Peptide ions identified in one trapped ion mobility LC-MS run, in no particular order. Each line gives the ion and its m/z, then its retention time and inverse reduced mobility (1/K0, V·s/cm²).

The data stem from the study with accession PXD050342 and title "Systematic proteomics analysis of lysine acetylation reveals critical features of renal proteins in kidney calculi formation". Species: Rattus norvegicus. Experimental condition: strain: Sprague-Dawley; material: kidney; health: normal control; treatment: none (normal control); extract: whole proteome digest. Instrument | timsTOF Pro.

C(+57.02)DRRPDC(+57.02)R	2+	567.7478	4.6	0.867
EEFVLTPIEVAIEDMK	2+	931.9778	83.7	1.150
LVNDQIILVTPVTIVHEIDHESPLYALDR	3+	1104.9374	81.5	1.170
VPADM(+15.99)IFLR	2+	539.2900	47.2	0.903
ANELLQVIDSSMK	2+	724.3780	75.7	1.020
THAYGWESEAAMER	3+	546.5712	28.6	0.813
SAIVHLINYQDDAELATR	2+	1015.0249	54.6	1.227
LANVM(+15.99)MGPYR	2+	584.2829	32.3	0.902
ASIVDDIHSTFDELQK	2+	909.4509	72.2	1.155
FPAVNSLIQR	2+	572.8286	54.3	0.905
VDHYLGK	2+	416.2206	8.7	0.821
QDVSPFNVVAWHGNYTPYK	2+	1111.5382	67.0	1.265
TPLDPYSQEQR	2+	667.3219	24.3	0.968
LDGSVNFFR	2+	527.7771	50.5	0.867
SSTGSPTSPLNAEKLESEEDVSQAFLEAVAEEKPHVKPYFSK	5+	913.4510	76.8	1.097
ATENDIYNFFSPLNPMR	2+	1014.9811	80.4	1.184
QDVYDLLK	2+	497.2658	52.3	0.877
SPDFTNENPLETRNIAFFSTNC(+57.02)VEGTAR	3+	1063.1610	72.8	1.104
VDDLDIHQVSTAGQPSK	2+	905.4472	28.9	1.185
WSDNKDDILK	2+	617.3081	23.4	0.959
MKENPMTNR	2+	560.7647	8.2	0.932
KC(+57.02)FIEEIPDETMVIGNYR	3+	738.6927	69.5	0.920
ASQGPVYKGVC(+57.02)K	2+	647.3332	9.9	0.986